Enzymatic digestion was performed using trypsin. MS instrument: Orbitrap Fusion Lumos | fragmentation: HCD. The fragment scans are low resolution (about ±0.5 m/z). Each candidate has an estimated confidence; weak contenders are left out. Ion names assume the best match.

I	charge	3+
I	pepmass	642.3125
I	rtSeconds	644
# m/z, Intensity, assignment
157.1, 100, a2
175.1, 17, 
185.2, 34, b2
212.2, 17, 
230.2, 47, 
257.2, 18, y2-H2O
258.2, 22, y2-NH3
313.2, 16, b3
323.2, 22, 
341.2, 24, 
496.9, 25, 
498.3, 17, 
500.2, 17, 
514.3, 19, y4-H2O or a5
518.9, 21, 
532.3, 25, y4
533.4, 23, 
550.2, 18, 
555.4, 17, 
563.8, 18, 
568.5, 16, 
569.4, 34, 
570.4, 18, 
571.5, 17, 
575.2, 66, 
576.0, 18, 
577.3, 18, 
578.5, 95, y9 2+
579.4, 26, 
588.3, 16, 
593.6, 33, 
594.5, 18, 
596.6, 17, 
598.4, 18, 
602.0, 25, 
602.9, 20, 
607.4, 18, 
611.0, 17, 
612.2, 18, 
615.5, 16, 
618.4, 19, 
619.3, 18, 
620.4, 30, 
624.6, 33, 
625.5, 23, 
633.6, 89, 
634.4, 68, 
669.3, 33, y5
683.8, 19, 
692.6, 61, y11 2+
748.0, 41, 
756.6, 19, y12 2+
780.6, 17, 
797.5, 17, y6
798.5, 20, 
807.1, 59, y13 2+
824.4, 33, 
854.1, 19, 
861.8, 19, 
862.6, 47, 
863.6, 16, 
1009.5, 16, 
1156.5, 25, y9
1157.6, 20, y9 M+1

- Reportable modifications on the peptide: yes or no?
  None.

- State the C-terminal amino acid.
  Lysine [K].

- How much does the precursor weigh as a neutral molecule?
  1923.916 Da = 3 × (m/z − 1.00728).

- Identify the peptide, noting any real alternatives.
  - ALQTQVQCQQQHEQQK	almost certain

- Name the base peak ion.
  Assignment for m/z 157.1: a2, i.e. the first 2 residues (AL), charge 1+, minus CO.

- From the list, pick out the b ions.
  b2 and b3.

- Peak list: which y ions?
  y4, y5, y6, y9, y11, y12 and y13.